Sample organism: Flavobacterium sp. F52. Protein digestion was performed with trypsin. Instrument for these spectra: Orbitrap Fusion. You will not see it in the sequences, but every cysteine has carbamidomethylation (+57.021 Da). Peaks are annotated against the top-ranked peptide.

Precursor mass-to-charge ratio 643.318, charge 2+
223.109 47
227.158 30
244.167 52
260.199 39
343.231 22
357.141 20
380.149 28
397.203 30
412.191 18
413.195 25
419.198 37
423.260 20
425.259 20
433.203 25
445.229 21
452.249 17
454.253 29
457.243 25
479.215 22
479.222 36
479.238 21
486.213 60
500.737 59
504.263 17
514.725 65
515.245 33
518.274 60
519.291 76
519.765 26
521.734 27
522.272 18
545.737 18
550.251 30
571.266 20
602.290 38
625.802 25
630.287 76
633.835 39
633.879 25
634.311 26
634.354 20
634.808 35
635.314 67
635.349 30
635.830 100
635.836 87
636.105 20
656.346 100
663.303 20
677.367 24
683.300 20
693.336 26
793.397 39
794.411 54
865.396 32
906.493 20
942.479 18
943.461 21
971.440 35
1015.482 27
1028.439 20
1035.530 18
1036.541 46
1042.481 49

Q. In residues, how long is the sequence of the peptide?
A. The peptide is 11 residues long.

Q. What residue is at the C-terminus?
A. Residue: lysine (K).

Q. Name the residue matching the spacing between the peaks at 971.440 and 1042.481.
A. The residue mass of alanine (A) is 71.037, which matches the gap of 71.041.

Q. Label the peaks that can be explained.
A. 244.167 -> y2; 519.291 -> y5; 656.346 -> y6; 793.397 -> y7; 397.203 -> y7 2+; 906.493 -> y8; 1035.530 -> y9; 518.274 -> y9 2+; 380.149 -> b3; 630.287 -> b5; 971.440 -> b8; 486.213 -> b8 2+; 1042.481 -> b9; 521.734 -> b9 2+; 223.109 -> a2; 602.290 -> a5; 634.311 -> precursor-H2O 2+; 634.808 -> precursor-NH3 2+; 413.195 -> internal HGFA; 445.229 -> internal LHHG; 479.215 -> internal HHGF

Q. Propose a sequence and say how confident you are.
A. SYELHHGFAPK
Est. probability: 99%

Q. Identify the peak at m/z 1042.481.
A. The m/z 1042.481 peak is b9, meaning the first 9 residues (SYELHHGFA), charge 1+.

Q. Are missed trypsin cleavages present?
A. No, none.